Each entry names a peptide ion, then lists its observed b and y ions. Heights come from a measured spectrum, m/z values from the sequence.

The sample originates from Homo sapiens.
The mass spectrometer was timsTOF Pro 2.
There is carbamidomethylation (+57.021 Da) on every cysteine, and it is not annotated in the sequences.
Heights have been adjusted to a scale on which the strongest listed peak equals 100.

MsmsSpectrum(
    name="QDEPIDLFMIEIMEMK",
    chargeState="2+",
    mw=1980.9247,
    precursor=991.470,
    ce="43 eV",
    mz_values=np.array([244.093, 278.153, 373.135, 407.196, 470.188, 538.236, 583.272, 651.320, 698.299, 780.363, 811.383, 893.447, 958.452, 1024.488, 1089.492, 1171.556, 1202.576, 1284.640, 1399.667, 1512.751, 1575.743, 1609.804]),
    intensity_values=np.array([48, 65, 100, 64, 26, 44, 12, 29, 41, 25, 38, 52, 39, 36, 12, 84, 16, 53, 53, 32, 26, 60]),
    ion=["b2", "y2", "b3", "y3", "b4", "y4", "b5", "y5", "b6", "y6", "b7", "y7", "b8", "y8", "b9", "y9", "b10", "y10", "y11", "y12", "b13", "y13"]
)

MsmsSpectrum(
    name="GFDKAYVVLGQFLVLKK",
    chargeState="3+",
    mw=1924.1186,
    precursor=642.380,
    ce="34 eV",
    mz_values=np.array([388.292, 438.289, 487.360, 519.256, 523.342, 572.876, 600.444, 682.320, 747.513, 781.388, 875.571, 880.456, 932.593, 1045.677, 1144.745, 1178.620, 1243.814, 1325.689]),
    intensity_values=np.array([68, 44, 95, 58, 11, 50, 43, 43, 45, 100, 68, 23, 53, 16, 8, 8, 9, 9]),
    ion=["y3", "y7++", "y4", "b5", "y9++", "y10++", "y5", "b6", "y6", "b7", "y7", "b8", "y8", "y9", "y10", "b11", "y11", "b12"]
)

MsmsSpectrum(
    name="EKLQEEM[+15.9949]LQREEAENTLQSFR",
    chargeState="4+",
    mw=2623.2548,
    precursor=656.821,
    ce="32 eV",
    mz_values=np.array([258.145, 322.187, 371.229, 409.219, 433.230, 499.287, 533.270, 537.278, 628.330, 650.362, 651.330, 715.851, 740.363, 751.410, 757.373, 780.372, 815.891, 865.453, 880.412, 904.408, 937.433, 987.957, 1017.492, 1063.495]),
    intensity_values=np.array([27, 8, 40, 33, 5, 12, 18, 100, 12, 45, 22, 28, 34, 18, 24, 59, 34, 15, 38, 12, 32, 19, 26, 6]),
    ion=["b2", "y2", "b3", "y3", "y7++", "b4", "y9++", "y4", "b5", "y5", "b10++", "b11++", "y12++", "y6", "b6", "b12++", "b13++", "y7", "b14++", "b7", "b15++", "b16++", "b8", "y17++"]
)

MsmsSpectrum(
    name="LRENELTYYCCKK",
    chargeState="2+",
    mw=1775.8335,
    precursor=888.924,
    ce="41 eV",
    mz_values=np.array([435.238, 513.278, 595.269, 642.321, 755.405, 758.332, 856.452, 921.396, 1019.516, 1022.443, 1135.527, 1182.579, 1342.610, 1630.735]),
    intensity_values=np.array([33, 56, 47, 100, 12, 10, 10, 42, 38, 11, 25, 10, 15, 21]),
    ion=["y3", "b4", "y4", "b5", "b6", "y5", "b7", "y6", "b8", "y7", "y8", "b9", "b10", "b12"]
)

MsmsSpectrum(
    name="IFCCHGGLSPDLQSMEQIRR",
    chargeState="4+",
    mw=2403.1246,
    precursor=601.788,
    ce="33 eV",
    mz_values=np.array([261.160, 286.685, 331.220, 351.206, 388.154, 416.665, 416.727, 421.190, 444.304, 460.243, 524.272, 572.363, 580.814, 622.763, 638.327, 686.854, 701.405, 718.280, 730.370, 775.301, 786.912, 815.422, 832.323, 843.933, 912.463, 916.892, 919.478, 945.407, 992.478, 1032.439, 1037.463, 1115.514, 1160.620, 1244.519, 1275.647, 1372.700, 1459.732]),
    intensity_values=np.array([12, 11, 7, 17, 14, 2, 5, 2, 10, 6, 7, 8, 100, 1, 5, 16, 7, 4, 23, 4, 11, 19, 1, 49, 17, 1, 12, 7, 9, 5, 1, 1, 10, 1, 5, 5, 3]),
    ion=["b2", "y4++", "y2", "y5++", "b6++", "b7++", "y6++", "b3", "y3", "y7++", "y8++", "y4", "y9++", "b11++", "y10++", "y11++", "y5", "b5", "y12++", "b6", "y13++", "y14++", "b7", "y15++", "y16++", "b16++", "y7", "b8", "y17++", "b9", "b18++", "b19++", "y9", "b11", "y10", "y11", "y12"]
)

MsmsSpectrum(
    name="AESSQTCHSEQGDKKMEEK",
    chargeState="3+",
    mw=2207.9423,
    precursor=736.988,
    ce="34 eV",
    mz_values=np.array([201.087, 276.155, 288.119, 396.718, 482.742, 503.210, 536.238, 546.771, 611.293, 664.333, 709.268, 723.338, 792.428, 803.353, 853.877, 902.883, 917.907, 961.423, 964.477, 967.404, 1004.939, 1031.926, 1069.460, 1117.422]),
    intensity_values=np.array([61, 20, 25, 85, 34, 12, 97, 31, 23, 25, 95, 36, 9, 9, 59, 36, 100, 54, 9, 20, 54, 33, 59, 9]),
    ion=["b2", "y2", "b3", "y6++", "y8++", "b5", "y4", "y9++", "y10++", "y5", "b13++", "y12++", "y6", "y13++", "y14++", "b16++", "y15++", "y16++", "y8", "b17++", "y17++", "b18++", "y18++", "b10"]
)